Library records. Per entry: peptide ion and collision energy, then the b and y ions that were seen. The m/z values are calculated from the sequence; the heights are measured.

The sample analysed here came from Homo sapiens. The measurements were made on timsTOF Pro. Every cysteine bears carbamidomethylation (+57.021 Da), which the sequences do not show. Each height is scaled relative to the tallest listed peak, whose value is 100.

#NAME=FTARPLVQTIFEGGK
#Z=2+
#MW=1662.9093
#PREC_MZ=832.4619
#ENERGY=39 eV
1. 204.13:76 (y2)
2. 261.16:96 (y3)
3. 390.20:100 (y4)
4. 476.26:46 (b4)
5. 537.27:77 (y5)
6. 573.31:48 (b5)
7. 650.35:21 (y6)
8. 686.40:47 (b6)
9. 751.40:35 (y7)
10. 785.47:67 (b7)
11. 879.46:22 (y8)
12. 913.53:58 (b8)
13. 978.53:52 (y9)
14. 1014.57:90 (b9)
15. 1127.66:28 (b10)
16. 1188.66:61 (y11)
17. 1274.73:20 (b11)
18. 1344.76:9 (y12)
19. 1403.77:26 (b12)
//

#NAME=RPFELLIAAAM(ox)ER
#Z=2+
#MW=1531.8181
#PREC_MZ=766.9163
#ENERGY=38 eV
1. 254.16:47 (b2)
2. 304.16:64 (y2)
3. 451.20:100 (y3)
4. 530.27:22 (b4)
5. 593.27:49 (y5)
6. 643.36:80 (b5)
7. 664.31:81 (y6)
8. 756.44:30 (b6)
9. 869.52:38 (b7)
10. 940.56:50 (b8)
11. 1003.56:24 (y9)
12. 1011.60:24 (b9)
13. 1082.64:48 (b10)
14. 1132.60:22 (y10)
15. 1229.67:13 (b11)
16. 1358.71:21 (b12)
17. 1376.72:25 (y12)
//

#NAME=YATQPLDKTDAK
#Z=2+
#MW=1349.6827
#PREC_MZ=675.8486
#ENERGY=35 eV
1. 235.11:71 (b2)
2. 333.18:37 (y3)
3. 336.16:68 (b3)
4. 434.22:75 (y4)
5. 464.21:43 (b4)
6. 562.32:38 (y5)
7. 677.35:84 (y6)
8. 790.43:46 (y7)
9. 887.48:100 (y8)
10. 1015.54:32 (y9)
11. 1116.59:82 (y10)
12. 1133.55:59 (b10)
//

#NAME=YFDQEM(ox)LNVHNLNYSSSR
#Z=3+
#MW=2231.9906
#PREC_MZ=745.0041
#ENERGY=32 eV
1. 311.14:44 (b2)
2. 349.18:27 (y3)
3. 426.17:37 (b3)
4. 436.22:27 (y4)
5. 539.26:30 (y9²⁺)
6. 554.22:37 (b4)
7. 599.28:32 (y5)
8. 645.81:56 (y11²⁺)
9. 647.28:41 (b10²⁺)
10. 683.27:29 (b5)
11. 702.35:66 (y12²⁺)
12. 713.32:25 (y6)
13. 775.87:31 (y13²⁺)
14. 826.41:34 (y7)
15. 840.39:35 (y14²⁺)
16. 904.42:22 (y15²⁺)
17. 940.45:40 (y8)
18. 961.94:100 (y16²⁺)
19. 1035.47:32 (y17²⁺)
20. 1057.43:6 (b8)
21. 1077.51:19 (y9)
22. 1290.62:24 (y11)
//